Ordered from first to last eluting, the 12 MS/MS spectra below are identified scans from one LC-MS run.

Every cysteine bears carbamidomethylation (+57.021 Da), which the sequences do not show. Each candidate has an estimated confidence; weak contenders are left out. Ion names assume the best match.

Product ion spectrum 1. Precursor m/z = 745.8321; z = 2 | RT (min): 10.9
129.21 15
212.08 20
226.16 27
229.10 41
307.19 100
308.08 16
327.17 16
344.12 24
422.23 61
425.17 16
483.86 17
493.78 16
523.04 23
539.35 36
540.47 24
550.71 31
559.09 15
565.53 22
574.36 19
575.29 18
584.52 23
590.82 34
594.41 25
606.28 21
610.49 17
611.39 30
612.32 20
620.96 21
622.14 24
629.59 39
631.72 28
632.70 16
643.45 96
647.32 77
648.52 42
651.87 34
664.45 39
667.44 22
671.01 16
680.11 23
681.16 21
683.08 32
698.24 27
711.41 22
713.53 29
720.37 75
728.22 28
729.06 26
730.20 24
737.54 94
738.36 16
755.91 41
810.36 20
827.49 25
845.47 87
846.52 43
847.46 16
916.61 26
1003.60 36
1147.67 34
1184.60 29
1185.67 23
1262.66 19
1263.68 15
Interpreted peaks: 307.19: y2 +CK | 422.23: y3 +D | 647.32: y5 +PK | 845.47: y7 +PT | 916.61: y8 +A | 1003.60: y9 +S | 1147.67: y11 +GS | 574.36: y11++ | 1262.66: y12 +D | 229.10: b2 +NN | 344.12: b3 +D | 1184.60: b12 | 129.21: y1-H2O | 212.08: b2-NH3 | 327.17: b3-NH3 | 827.49: y7-H2O or b9-NH3 | 648.52: y5 isotope | 846.52: y7 isotope | 1185.67: b12 isotope | 1263.68: y12 isotope
Candidate peptides:
* NNDGSSAPTPKDCK, 0.99

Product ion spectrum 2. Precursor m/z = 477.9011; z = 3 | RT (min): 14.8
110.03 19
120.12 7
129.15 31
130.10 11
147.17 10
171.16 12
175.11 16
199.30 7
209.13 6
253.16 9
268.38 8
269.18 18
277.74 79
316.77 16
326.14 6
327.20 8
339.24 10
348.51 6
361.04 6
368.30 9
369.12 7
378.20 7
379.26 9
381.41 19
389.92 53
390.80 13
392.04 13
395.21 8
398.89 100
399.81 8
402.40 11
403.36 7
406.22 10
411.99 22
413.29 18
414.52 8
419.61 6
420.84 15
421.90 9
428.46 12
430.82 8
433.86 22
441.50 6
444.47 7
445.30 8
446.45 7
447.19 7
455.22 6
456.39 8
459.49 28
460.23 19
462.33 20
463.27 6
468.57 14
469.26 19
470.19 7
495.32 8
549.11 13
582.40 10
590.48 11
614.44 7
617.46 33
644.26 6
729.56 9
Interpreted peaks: 175.11: y1 +R | 361.04: y3 +AD | 462.33: y4 +T | 590.48: y5 +K | 433.86: y7++ +FE | 617.46: y10++ +HDD | 199.30: b2 +VV | 171.16: a2 | 445.30: y4-NH3 or y11+++ | 110.03: imm. H | 120.12: imm. F | 463.27: y4 isotope
Candidate peptides:
* VVHDDFEKTADR, 0.99

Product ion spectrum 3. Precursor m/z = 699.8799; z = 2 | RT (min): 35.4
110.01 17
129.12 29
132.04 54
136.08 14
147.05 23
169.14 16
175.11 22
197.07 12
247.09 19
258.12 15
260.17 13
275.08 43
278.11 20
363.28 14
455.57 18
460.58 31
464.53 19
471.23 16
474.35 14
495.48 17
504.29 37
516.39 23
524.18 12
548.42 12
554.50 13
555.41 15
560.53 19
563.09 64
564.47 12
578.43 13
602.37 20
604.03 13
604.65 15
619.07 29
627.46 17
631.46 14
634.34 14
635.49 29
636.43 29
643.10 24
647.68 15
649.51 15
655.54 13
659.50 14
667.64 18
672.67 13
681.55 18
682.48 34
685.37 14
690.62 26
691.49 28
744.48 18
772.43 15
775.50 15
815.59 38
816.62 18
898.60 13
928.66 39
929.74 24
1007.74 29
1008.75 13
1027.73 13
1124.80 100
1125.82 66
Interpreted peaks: 147.05: y1 +K | 516.39: y4 +NVR | 631.46: y5 +D | 744.48: y6 +I | 815.59: y7 +A | 928.66: y8 +L | 1027.73: y9 +V | 1124.80: y10 +P | 563.09: y10++ | 643.10: y11++ +C | 275.08: b2 +NC | 471.23: b4 +PV | 655.54: b6 +LA | 258.12: b2-NH3 | 247.09: a2 | 816.62: y7 isotope | 929.74: y8 isotope | 1125.82: y10 isotope
Candidate peptides:
* NCPVLAIDNVRK, 0.99

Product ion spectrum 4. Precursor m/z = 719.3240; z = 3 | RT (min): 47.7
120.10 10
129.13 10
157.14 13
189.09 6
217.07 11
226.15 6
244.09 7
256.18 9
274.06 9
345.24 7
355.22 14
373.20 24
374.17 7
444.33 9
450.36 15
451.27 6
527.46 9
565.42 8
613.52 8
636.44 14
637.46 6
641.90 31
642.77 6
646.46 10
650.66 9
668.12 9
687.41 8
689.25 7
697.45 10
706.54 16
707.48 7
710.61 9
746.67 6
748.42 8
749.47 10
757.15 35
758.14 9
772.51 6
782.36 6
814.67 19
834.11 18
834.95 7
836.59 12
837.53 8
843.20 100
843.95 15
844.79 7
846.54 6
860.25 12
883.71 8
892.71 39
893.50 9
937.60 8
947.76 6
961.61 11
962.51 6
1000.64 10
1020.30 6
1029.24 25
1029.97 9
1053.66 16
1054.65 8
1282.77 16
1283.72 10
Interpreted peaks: 450.36: y3 +KFR | 565.42: y4 +D | 636.44: y5 +A | 749.47: y6 +L | 836.59: y7 +S | 1053.66: y9 +GC | 527.46: y9++ | 613.52: y11++ +GD | 1282.77: y12 +G | 641.90: y12++ | 706.54: y13++ +E | 757.15: y14++ +T | 814.67: y15++ +D | 843.20: y16++ +G | 892.71: y17++ +V | 1000.64: y19++ +SE | 1029.24: y20++ +G | 157.14: b2 +VG | 244.09: b3 +S | 373.20: b4 +E | 697.45: y13-H2O++ | 834.11: y16-H2O++ | 226.15: b3-H2O | 355.22: b4-H2O | 129.13: a2 | 345.24: a4 | 444.33: a5 | 846.54: a9 | 120.10: imm. F | 374.17: b4 isotope | 451.27: y3 isotope | 637.46: y5 isotope | 837.53: y7 isotope | 1054.65: y9 isotope | 1283.72: y12 isotope
Candidate peptides:
* VGSEVGDTEGGDGCSLADKFR, 0.99

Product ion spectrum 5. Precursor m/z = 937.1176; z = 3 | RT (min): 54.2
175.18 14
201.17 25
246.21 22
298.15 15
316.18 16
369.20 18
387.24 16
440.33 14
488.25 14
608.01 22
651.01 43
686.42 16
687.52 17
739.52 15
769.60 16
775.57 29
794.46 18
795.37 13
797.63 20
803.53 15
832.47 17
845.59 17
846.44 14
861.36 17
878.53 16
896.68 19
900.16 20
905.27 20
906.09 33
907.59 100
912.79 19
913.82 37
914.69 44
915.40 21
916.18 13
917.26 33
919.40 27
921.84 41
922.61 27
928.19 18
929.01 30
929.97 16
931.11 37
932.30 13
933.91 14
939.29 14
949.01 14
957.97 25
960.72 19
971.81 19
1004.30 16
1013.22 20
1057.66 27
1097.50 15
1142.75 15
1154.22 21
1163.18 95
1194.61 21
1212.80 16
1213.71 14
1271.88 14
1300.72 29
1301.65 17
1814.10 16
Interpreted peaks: 175.18: y1 +R | 488.25: y9++ | 1300.72: y12 +PNN | 651.01: y12++ | 686.42: y13++ +A | 913.82: y27+++ | 387.24: b4 | 861.36: b18++ | 907.59: y27-H2O+++ | 369.20: b4-H2O | 1194.61: b13-H2O | 1097.50: a12 | 775.57: y23+++ or y7 | 931.11: p-H2O+++ | 1301.65: y12 isotope
Candidate peptides:
* ASLDVGASSLHSSLLAPNNEADSHSSSR, 0.90

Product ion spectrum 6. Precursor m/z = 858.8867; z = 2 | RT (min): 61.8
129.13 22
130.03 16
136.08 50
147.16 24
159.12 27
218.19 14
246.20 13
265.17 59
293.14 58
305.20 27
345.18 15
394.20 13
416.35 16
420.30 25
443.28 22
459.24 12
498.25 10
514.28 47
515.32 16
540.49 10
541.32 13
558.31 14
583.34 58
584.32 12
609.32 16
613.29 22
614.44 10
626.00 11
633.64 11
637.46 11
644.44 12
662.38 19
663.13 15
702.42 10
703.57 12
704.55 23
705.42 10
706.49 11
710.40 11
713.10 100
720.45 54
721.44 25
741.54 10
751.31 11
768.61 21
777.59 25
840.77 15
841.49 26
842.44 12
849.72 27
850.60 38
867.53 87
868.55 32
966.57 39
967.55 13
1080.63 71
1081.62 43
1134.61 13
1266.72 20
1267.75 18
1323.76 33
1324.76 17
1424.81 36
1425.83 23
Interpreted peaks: 147.16: y1 +K | 218.19: y2 +A | 305.20: y3 +S | 420.30: y4 +D | 583.34: y5 +Y | 720.45: y6 +H | 867.53: y7 +F | 966.57: y8 +V | 1080.63: y9 +N | 1266.72: y10 +W | 1323.76: y11 +G | 662.38: y11++ | 1424.81: y12 +T | 713.10: y12++ | 777.59: y13++ +E | 293.14: b2 +YE | 394.20: b3 +T | 637.46: b5 +GW | 751.31: b6 +N | 1134.61: b9 +VFH | 129.13: y1-H2O | 702.42: y6-H2O | 768.61: y13-H2O++ | 265.17: a2 | 609.32: a5 | 159.12: imm. W | 584.32: y5 isotope | 721.44: y6 isotope | 868.55: y7 isotope | 967.55: y8 isotope | 1081.62: y9 isotope | 1267.75: y10 isotope | 1324.76: y11 isotope | 1425.83: y12 isotope
Candidate peptides:
* YETGWNVFHYDSAK, 0.99

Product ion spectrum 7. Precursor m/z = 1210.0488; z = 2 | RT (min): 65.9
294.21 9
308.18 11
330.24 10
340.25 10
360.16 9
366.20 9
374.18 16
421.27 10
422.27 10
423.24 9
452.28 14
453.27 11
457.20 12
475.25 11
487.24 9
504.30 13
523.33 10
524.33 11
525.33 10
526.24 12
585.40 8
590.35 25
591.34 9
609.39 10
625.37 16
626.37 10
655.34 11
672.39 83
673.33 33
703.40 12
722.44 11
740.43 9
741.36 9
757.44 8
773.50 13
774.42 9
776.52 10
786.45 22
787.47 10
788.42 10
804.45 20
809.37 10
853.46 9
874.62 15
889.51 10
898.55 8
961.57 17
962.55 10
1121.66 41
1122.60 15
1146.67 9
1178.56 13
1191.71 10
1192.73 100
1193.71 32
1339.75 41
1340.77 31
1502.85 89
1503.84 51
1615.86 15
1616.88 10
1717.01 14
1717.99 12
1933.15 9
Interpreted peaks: 360.16: y3 +ANR | 504.30: y5 +SG | 672.39: y7 +PA | 773.50: y8 +T | 874.62: y9 +T | 961.57: y10 +S | 1121.66: y11 +C | 1192.73: y12 +A | 1339.75: y13 +F | 1502.85: y14 +Y | 1615.86: y15 +I | 1717.01: y16 +T | 1933.15: y18 +TD | 340.25: b3 +LPE | 487.24: b4 +M[Oxidation] | 703.40: b6 +TD | 804.45: b7 +T | 655.34: y7-NH3 | 786.45: b7-H2O | 776.52: a7 | 889.51: a8 | 673.33: y7 isotope | 787.47: b7-H2O isotope | 962.55: y10 isotope | 1122.60: y11 isotope | 1193.71: y12 isotope | 1340.77: y13 isotope | 1503.84: y14 isotope | 1616.88: y15 isotope | 1717.99: y16 isotope
Candidate peptides:
* LPEM[Oxidation]TDTIYFACSTTPASGANR, 0.99

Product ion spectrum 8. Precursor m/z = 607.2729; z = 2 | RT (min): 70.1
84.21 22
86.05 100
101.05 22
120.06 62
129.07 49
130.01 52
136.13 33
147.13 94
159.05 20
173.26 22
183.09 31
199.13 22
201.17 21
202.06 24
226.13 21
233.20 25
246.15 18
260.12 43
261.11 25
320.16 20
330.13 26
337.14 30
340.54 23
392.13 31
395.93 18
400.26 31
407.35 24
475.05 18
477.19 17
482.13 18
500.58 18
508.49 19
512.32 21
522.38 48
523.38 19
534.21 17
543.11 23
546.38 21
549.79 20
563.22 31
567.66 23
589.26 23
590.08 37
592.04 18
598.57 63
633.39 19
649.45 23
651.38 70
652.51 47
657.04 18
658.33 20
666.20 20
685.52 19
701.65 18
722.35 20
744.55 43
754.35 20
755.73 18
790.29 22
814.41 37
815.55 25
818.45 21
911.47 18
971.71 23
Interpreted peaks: 147.13: y1 +K | 260.12: y2 +L | 407.35: y3 +F | 522.38: y4 +D | 651.38: y5 +E | 814.41: y6 +Y | 508.49: y8++ +SN | 199.13: b2 +[Gln->pyro-Glu]-QS | 400.26: b4 +SN | 563.22: b5 +Y | 129.07: y1-H2O | 633.39: y5-H2O | 911.47: y7-NH3 | 790.29: b7-NH3 | 598.57: p-H2O++ | 86.05: imm. L/I | 120.06: imm. F | 136.13: imm. Y | 523.38: y4 isotope | 815.55: y6 isotope
Candidate peptides:
* [Gln->pyro-Glu]-QSSNYEDFLK, 0.99

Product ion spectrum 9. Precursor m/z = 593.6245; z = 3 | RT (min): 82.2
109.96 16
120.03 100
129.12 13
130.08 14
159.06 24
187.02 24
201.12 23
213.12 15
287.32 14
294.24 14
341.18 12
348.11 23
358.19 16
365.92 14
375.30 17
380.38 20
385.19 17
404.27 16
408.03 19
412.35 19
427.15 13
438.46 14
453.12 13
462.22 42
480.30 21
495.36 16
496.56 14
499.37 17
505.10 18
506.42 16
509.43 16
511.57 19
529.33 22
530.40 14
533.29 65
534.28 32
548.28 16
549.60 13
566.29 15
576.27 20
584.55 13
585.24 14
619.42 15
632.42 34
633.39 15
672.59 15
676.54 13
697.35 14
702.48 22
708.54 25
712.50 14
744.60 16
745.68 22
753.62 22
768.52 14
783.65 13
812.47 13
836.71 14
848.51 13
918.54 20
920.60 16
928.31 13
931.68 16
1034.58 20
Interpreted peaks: 375.30: y3 +AER | 462.22: y4 +S | 533.29: y5 +A | 632.42: y6 +V | 745.68: y7 +L | 931.68: y9 +GE | 848.51: b8 | 1034.58: b10 +GE | 120.03: imm. F | 633.39: y6 isotope
Candidate peptides:
* SPTSNDVFGELVASAER, 0.90

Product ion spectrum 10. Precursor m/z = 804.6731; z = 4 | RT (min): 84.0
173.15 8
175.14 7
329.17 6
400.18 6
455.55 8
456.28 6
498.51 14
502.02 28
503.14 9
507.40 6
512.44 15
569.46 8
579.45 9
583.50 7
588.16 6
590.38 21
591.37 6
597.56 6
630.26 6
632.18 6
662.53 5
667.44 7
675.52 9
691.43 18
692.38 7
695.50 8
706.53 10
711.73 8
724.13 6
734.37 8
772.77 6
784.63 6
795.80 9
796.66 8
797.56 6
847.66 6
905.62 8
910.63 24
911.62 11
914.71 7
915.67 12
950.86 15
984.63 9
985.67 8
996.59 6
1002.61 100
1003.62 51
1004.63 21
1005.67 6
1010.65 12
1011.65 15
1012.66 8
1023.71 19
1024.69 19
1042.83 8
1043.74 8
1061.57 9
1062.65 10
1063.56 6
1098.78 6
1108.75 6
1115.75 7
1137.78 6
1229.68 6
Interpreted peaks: 175.14: y1 +R | 590.38: y5 | 691.43: y6 +T | 905.62: y8 +TL | 1002.61: y9 +P | 502.02: y9++ | 1115.75: y10 +L | 1229.68: y11 +N | 695.50: b7 | 910.63: b10 +TGG | 1023.71: b11 +I | 512.44: b11++ | 597.56: b13++ +LG | 784.63: b17++ | 984.63: y9-H2O | 1108.75: a12 | 591.37: y5 isotope | 692.38: y6 isotope | 911.62: b10 isotope | 1003.62: y9 isotope
Candidate peptides:
* TRGLGPLTGGILGSSLSGSM[Oxidation]QNLPTLTGEQTR, 0.90

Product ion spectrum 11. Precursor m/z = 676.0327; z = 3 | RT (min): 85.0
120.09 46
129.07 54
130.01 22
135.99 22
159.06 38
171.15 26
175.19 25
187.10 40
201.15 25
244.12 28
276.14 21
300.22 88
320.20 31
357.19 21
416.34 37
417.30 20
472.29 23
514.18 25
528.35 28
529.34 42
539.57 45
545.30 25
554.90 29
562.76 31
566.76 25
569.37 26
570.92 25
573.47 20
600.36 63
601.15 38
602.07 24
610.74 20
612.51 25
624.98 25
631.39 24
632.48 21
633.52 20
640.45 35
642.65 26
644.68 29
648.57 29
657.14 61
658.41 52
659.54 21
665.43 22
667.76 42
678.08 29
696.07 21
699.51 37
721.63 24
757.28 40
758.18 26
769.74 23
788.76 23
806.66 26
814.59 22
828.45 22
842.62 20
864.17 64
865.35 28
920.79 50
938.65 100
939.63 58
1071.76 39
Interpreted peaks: 175.19: y1 +R | 416.34: y3 +LQ | 529.34: y4 +L | 600.36: y5 +A | 699.51: y6 +V | 828.45: y7 +E | 1071.76: y9 +NE | 657.14: y11++ +KL | 721.63: y12++ +E | 757.28: y13++ +A | 806.66: y14++ +V | 864.17: y15++ +D | 920.79: y16++ +I | 187.10: b2 +GE | 300.22: b3 +I | 514.18: b5 +DV | 842.62: b8 +AEK | 159.06: a2
Candidate peptides:
* GEIDVAEKLNEEVALLQR, 0.99

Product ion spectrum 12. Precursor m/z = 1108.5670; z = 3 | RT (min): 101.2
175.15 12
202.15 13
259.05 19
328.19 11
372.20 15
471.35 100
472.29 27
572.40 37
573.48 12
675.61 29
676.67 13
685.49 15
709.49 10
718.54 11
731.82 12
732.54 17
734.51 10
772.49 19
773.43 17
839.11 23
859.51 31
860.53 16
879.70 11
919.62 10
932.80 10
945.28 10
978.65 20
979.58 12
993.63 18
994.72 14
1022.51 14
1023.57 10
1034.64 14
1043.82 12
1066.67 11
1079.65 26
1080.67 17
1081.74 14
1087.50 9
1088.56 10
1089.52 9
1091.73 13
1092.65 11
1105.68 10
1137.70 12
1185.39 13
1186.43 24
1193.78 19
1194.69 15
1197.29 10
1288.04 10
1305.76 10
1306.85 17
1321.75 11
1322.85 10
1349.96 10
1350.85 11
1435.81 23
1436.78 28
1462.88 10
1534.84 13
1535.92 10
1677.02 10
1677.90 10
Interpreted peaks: 175.15: y1 +R | 471.35: y4 +PAQ | 572.40: y5 +T | 685.49: y6 +L | 772.49: y7 +S | 859.51: y8 +S | 1022.51: y9 +Y | 1079.65: y10 +G | 1193.78: y11 +N | 1321.75: y12 +Q | 1435.81: y13 +N | 718.54: y13++ | 1534.84: y14 +V | 202.15: b2 +NS | 259.05: b3 +G | 372.20: b4 +I | 919.62: b9 | 1105.68: b11 +SV | 675.61: b13++ +DE | 1462.88: b14 +L | 1677.02: b16 +VD | 839.11: b16++ | 945.28: b18++ +IV | 1088.56: b11-NH3 | 978.65: a10 | 472.29: y4 isotope | 573.48: y5 isotope | 860.53: y8 isotope | 1023.57: y9 isotope | 1080.67: y10 isotope | 1194.69: y11 isotope | 1322.85: y12 isotope | 1535.92: y14 isotope | 1677.90: b16 isotope
Candidate peptides:
* NSGIPLHSLSVDELVDIVNQNGYSSLTPAQR, 0.99

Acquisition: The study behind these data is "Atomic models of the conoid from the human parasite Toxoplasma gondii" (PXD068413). Sampled organism(s): Toxoplasma gondii. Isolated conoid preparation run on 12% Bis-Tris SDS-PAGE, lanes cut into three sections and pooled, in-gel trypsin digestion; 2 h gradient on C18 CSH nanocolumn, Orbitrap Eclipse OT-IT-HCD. The digestion used trypsin. Spectrometer: Orbitrap Eclipse. Fragment m/z values are accurate only to about 0.5.